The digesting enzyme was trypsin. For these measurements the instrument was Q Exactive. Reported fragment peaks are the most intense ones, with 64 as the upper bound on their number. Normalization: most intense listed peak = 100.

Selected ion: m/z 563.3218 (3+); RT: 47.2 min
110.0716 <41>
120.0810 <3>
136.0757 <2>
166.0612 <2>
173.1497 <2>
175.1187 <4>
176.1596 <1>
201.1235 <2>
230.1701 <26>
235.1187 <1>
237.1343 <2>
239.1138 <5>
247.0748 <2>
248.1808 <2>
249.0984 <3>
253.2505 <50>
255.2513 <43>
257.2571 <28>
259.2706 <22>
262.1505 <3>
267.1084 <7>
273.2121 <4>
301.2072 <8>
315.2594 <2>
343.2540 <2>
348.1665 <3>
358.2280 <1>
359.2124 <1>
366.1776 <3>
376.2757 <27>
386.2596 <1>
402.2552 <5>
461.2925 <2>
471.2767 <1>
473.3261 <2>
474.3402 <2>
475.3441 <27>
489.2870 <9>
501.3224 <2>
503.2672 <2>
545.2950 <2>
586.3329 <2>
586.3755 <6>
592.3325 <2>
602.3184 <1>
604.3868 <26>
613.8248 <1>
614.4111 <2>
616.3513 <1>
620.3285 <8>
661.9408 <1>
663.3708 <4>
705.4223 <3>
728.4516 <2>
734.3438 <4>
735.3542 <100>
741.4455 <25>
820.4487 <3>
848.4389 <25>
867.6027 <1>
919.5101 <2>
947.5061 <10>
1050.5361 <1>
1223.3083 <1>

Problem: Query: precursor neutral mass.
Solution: 1686.944 Da, from (m/z − 1.00728) × 3.

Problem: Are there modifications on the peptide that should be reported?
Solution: Yes, a TMT 6/10/11-plex tag on the N-terminus and a TMT 6/10/11-plex tag on K11.

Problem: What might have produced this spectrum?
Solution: [TMT6plex]-ATSMDLVHEVK[TMT6plex]
Confidence in the match: high, 99%
Also possible: none found

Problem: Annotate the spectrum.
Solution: 110.0716 imm(H), 230.1701 cleaved tag, 237.1343 VH internal, 239.1138 HE-CO internal, 247.0748 MD internal, 249.0984 HE-H2O internal, 267.1084 HE internal, 273.2121 a_1, 301.2072 b_1, 348.1665 VHE-H2O internal, 366.1776 VHE internal, 376.2757 y_1, 402.2552 b_2, 461.2925 a_3, 471.2767 b_3-H2O, 475.3441 y_2, 489.2870 b_3, 586.3755 y_3-H2O, 592.3325 a_4, 602.3184 b_4-H2O, 604.3868 y_3, 620.3285 b_4, 735.3542 b_5, 741.4455 y_4, 820.4487 a_6, 848.4389 b_6, 919.5101 a_7, 947.5061 b_7

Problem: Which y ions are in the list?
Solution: y1, y2, y3 and y4.

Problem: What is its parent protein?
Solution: AB hydrolase-1 domain-containing protein (KIW84_057505, A0A9D4X193, Pisum sativum), residues 75 to 85.

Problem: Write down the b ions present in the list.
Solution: b1, b2, b3, b4, b5, b6 and b7.